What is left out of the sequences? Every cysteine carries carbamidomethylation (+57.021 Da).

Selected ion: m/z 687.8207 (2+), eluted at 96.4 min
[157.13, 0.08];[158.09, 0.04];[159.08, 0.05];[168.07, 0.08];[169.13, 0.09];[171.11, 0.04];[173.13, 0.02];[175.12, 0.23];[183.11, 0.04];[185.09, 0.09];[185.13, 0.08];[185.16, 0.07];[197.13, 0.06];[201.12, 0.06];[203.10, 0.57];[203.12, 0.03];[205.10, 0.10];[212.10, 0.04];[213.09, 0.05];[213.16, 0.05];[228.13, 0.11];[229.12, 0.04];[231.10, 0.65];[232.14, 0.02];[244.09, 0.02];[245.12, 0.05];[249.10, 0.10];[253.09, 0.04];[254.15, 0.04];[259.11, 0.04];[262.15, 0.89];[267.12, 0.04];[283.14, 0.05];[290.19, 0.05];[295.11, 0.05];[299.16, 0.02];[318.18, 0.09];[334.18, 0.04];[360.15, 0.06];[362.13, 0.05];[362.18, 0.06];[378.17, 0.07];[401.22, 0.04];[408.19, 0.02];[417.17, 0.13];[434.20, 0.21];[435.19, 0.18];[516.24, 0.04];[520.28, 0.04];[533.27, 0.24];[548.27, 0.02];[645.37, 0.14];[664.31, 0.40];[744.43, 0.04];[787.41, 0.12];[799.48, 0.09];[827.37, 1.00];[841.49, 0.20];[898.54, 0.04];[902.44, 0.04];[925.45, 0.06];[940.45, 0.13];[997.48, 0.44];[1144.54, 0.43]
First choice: TEFGIYMVGDSR
Assignment confidence: secure
Competing matches: none
Modified residues: none
Molecular formula: C60H91N15O20S
Calculated monoisotopic mass: 1373.6286 Da
Matched intensity: 74%
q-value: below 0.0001
Source protein: Aromatic amino acid aminotransferase (tyrB, Q5LM44)
Ions assigned: y1-17 = 158.09, int. GI = 171.11, y1 = 175.12, a2 = 203.10, int. FG = 205.10, b2-18 = 213.09, b2 = 231.10, y2-17 = 245.12, y2 = 262.15, int. YM-28 = 267.12, int. YM = 295.11, int. FGI = 318.18, int. GIY = 334.18, b3-18 = 360.15, b3 = 378.17, int. IYM = 408.19, b4-18 = 417.17, y4 = 434.20, b4 = 435.19, y5-17 = 516.24, a5 = 520.28, y5 = 533.27, b5 = 548.27, y6 = 664.31, y7 = 827.37, y8 = 940.45, y9 = 997.48, y10 = 1144.54

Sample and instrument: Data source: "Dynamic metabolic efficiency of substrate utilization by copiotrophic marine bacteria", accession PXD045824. Organisms in this study: Alteromonas macleodii and Ruegeria pomeroyi DSS-3. The sample: strain: DSS-3; material: cells; medium: acetate. Enzyme: trypsin. The mass spectrometer was Orbitrap Fusion.